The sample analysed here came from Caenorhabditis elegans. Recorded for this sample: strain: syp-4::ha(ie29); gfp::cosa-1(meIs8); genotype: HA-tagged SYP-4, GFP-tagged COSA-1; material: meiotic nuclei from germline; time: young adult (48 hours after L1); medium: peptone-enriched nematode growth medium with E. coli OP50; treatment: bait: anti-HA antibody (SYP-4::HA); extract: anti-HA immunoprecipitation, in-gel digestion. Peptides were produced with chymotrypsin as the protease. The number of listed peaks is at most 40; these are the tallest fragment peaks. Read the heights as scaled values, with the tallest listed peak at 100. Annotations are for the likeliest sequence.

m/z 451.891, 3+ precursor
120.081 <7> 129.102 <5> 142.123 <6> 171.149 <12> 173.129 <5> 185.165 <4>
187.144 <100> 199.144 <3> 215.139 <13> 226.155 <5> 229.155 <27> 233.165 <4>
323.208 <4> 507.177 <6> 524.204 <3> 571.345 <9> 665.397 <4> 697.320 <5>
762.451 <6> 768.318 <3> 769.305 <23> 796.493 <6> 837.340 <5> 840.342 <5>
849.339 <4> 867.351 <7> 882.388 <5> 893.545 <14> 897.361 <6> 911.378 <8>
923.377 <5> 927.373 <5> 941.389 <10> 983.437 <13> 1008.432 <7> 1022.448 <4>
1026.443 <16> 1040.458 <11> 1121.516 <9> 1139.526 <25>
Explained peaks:
171.149,int(VV-CO)
187.144,a2
199.144,int(VV)
215.139,b2
229.155,y2
524.204,y5
571.345,b6
923.377,y10-H2O
941.389,y10
983.437,b10
1022.448,y11-H2O
1040.458,y11
1121.516,y12-H2O
1139.526,y12
ID: TIVVSATASDAAPL with a calcium ion in place of two protons (+37.947 Da) (unlocalised) - very likely, 90%
Observed mass: 1352.651 Da